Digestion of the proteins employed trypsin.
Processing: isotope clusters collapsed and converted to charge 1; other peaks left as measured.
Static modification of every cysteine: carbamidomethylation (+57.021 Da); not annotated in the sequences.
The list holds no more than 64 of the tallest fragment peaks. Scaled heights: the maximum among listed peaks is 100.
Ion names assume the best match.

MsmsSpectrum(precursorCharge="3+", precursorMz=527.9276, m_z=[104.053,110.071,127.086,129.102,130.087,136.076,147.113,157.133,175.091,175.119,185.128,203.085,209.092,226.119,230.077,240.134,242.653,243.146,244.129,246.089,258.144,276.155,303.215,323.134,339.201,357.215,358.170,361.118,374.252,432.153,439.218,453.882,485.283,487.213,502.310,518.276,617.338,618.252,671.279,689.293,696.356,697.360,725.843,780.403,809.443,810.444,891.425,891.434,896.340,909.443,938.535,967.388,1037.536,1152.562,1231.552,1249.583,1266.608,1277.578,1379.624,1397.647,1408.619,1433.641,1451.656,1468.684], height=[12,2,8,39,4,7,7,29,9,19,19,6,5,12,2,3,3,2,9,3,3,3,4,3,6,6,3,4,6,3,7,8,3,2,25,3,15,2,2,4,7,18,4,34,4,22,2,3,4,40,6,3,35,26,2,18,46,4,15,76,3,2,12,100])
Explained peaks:
| m/z | ion |
|---|---|
| 175.119 | y1 +R |
| 303.215 | y2 +K |
| 374.252 | y3 +A |
| 502.310 | y4 +Q |
| 617.338 | y5 +D |
| 780.403 | y6 +Y |
| 909.443 | y7 +E |
| 1037.536 | y8 +K |
| 1152.562 | y9 +D |
| 1266.608 | y10 +N |
| 1397.647 | y11 +M |
| 1468.684 | y12 +A |
| 185.128 | b2 +IA |
| 485.283 | y4-17 |
| 243.146 | y4-17^2+ |
| 891.434 | y7-18 |
| 1249.583 | y10-17 |
| 1451.656 | y12-17 |
| 725.843 | y12-18^2+ |
| 157.133 | a2 |
| 175.091 | AM-28 internal |
| 203.085 | AM internal |
| 230.077 | ND internal |
| 240.134 | KE-18 internal |
| 244.129 | DK internal |
| 246.089 | MN internal |
| 258.144 | KE internal |
| 358.170 | NDK internal |
| 361.118 | MND internal |
| 432.153 | AMND internal |
| 487.213 | NDKE internal |
| 104.053 | imm M |
| 136.076 | imm Y |
Leading candidate: IAMNDKEYDQAKR (almost certain, 99%)
Mods: none
Monoisotopic mass: 1580.7617 Da
Precursor mass error: -0.5 ppm
Explained intensity: 73%
Cleavages seen: 12 of 12
Order not fixed by the main ion series: none